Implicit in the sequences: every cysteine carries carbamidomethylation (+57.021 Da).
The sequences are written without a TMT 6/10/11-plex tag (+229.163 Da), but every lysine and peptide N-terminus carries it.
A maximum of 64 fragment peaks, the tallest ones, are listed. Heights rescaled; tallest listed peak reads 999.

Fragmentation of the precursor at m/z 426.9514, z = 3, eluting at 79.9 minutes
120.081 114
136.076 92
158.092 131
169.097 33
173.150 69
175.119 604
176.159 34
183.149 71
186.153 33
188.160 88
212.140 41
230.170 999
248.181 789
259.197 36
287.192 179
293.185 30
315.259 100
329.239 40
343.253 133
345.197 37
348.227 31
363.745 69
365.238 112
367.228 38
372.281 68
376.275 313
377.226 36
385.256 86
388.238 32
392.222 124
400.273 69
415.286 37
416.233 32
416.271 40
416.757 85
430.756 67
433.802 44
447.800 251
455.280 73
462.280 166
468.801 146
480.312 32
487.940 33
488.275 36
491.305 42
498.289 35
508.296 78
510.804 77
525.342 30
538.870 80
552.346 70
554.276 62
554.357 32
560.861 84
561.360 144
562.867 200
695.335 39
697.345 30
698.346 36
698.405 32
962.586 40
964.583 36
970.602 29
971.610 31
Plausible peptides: {"LHGKPIR": "90%"}
Modifications: only the fixed ones
Molecular formula: C53[13C]8H105N15[15N]2O12
Monoisotopic mass: 1277.8338 Da
Precursor error: -1.1 ppm
Intensity explained: 38%
Cleavages seen: 4 of 6
Species: Homo sapiens
Interpreted peaks:
  158.092 y1-NH3
  175.119 y1
  230.170 whole tag
  315.259 a1
  343.253 b1
  385.256 y3
  400.273 y5++
  447.800 b4++
  468.801 y6++
  480.312 b2
  552.346 int(HGK)

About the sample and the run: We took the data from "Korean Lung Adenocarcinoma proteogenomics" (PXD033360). The analysed material came from Homo sapiens. Protein cleavage by trypsin. Tandem mass spectra were obtained on Q Exactive by means of HCD fragmentation.